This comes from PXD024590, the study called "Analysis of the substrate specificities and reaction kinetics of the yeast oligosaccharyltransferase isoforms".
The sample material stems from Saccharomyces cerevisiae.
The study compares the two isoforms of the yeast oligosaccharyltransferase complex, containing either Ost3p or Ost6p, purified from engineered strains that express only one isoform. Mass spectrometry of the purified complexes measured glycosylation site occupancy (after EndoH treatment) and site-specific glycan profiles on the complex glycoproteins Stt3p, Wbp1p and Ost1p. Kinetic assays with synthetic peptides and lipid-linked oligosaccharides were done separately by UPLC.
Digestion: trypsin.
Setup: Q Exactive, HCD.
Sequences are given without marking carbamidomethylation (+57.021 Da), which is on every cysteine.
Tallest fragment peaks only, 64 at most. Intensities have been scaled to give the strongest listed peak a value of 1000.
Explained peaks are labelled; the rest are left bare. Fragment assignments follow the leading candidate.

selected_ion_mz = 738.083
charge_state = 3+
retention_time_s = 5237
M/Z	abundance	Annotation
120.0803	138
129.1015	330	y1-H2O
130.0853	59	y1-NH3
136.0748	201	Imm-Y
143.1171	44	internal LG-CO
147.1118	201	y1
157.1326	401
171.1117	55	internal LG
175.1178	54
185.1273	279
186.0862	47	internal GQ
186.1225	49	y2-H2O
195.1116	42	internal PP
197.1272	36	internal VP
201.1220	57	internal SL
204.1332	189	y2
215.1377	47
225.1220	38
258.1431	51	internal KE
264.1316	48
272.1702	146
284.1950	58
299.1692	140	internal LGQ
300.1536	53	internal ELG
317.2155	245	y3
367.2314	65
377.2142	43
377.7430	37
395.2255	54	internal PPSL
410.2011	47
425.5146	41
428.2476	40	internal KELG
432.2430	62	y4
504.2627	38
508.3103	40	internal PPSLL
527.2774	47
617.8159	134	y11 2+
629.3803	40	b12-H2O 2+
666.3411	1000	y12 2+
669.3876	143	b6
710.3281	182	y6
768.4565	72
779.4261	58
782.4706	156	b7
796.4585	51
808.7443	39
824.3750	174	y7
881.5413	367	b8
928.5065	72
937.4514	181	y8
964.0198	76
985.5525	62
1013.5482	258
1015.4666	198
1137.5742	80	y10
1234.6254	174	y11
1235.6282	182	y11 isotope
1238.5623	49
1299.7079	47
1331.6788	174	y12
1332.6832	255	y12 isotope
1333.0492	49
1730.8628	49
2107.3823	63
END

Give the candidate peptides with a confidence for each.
{"IKELGQLVPPSLLNYDDLGK": 0.98}